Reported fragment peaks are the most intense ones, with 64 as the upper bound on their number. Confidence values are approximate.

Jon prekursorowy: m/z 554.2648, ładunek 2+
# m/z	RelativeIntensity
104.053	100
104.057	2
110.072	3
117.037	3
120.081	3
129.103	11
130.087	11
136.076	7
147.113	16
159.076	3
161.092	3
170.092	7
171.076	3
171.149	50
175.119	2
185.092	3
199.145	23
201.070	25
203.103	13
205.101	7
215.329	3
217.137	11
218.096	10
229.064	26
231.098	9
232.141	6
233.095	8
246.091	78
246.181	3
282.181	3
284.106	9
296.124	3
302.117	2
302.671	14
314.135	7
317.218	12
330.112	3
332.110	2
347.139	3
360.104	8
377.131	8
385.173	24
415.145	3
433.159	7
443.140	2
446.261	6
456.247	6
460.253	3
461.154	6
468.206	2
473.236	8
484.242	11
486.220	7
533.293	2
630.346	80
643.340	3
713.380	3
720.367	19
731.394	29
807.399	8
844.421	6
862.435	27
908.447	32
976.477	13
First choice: MNMTPSQ[Deamidated]AVK
Confidence: 0.99
PTMs: deamidation on Q7; Calculated mass: 1106.5100 Da; Precursor error: +4.5 ppm; Matched intensity: 63%; Cleavages seen: 9 of 9; Neutral mass: 1106.515 Da
Fragment assignments: 104.053 imm. M, 129.103 y1-H2O, 130.087 y1-NH3, 147.113 y1, 185.092 int. PS, 205.101 int. MT-CO, 218.096 a2, 229.064 b2-NH3, 233.095 int. MT, 246.091 b2, 246.181 y2, 296.124 int. PSQ[Deamidated]-H2O, 314.135 int. PSQ[Deamidated], 317.218 y3, 347.139 int. NMT, 360.104 b3-NH3, 377.131 b3, 385.173 int. PSQ[Deamidated]A, 446.261 y4, 461.154 b4-NH3, 484.242 int. PSQ[Deamidated]AV, 533.293 y5, 630.346 y6, 713.380 y7-H2O, 731.394 y7, 844.421 y8-H2O, 862.435 y8, 976.477 y9

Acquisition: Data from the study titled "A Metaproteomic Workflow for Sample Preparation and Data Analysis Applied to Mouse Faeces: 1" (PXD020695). Methodological study of metaproteomics on mouse faeces, assessing sample preparation (with or without low speed centrifugation to remove debris) and data analysis strategies such as metagenome-derived versus single-organism databases and one- versus two-step searches. Metaproteome results are compared with metagenome taxonomy and function. The sample: organism: mouse gut metagenome; material: faeces. Digestion enzyme: trypsin. Tandem mass spectra were obtained on Q Exactive HF by means of HCD fragmentation.